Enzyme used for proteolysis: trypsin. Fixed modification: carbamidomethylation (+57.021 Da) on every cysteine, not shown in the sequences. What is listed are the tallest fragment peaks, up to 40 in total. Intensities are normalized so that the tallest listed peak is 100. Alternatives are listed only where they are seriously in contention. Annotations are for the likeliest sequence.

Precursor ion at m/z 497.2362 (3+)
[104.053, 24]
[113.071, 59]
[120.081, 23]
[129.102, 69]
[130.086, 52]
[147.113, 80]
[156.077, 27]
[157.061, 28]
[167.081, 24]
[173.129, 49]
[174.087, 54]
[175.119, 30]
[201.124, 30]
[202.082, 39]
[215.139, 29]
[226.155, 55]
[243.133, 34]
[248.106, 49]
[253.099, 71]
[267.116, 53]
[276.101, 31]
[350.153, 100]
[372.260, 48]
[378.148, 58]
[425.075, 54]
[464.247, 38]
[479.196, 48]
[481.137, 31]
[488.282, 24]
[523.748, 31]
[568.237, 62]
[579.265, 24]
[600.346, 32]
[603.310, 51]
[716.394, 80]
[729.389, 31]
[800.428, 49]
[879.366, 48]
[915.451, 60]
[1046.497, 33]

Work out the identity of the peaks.
imm(M) 104.053; y1-H2O 129.102; y1-NH3 130.086; y1 147.113; a2 174.087; b2 202.082; y3 372.260; y9^2 523.748; y10-H2O^2 579.265; y5 600.346; y6 729.389; y7 800.428; y8 915.451; y9 1046.497

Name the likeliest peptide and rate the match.
#1 NSLEMDAENNPKK - 99%

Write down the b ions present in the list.
b2.